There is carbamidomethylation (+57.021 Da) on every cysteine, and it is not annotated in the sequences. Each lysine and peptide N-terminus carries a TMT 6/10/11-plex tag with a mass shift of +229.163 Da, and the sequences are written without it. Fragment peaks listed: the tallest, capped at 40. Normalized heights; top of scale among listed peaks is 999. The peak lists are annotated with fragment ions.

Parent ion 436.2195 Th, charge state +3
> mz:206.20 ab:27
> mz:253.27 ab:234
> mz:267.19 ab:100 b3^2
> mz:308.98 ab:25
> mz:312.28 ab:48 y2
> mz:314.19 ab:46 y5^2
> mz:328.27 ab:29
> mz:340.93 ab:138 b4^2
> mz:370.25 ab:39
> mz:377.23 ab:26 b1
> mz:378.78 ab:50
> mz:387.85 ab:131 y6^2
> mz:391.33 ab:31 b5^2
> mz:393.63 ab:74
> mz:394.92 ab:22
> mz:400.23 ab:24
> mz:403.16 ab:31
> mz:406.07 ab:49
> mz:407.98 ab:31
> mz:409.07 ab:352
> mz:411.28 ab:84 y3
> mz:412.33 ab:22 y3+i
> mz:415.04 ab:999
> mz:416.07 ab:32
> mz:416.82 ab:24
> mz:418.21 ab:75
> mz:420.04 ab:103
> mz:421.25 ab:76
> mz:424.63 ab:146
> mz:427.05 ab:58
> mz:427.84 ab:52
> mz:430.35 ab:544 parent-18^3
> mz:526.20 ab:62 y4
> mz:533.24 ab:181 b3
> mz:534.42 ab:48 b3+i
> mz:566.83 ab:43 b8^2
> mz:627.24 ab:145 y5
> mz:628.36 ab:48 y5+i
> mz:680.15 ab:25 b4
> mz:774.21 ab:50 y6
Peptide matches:
#1 M(ox)GVM(ox)TDVHR - very high
PTMs: oxidation on M1 and oxidation on M4 | Theoretical neutral mass: 1305.6372 Da | Error: -0.4 ppm | Bond coverage: 7 of 8 | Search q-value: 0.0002 | Source protein: Non-structural maintenance of chromosomes element 1 homolog (NSMCE1, Q8WV22) | Position in protein: 8-16 | Stretches of unproven order: G2-V3

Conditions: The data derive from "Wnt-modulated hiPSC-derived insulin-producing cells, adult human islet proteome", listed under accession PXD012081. In terms of species, the sample is from Homo sapiens. Sample conditions: run type: fraction series; material: hiPSC-derived pancreatic endocrine cells and adult pancreatic islets (mixed in TMT pool); extract: basic pH reversed-phase peptide fraction. Protein digestion was performed with trypsin. Run on Orbitrap Fusion, fragmented with CID. The fragment scans are low resolution (about ±0.5 m/z).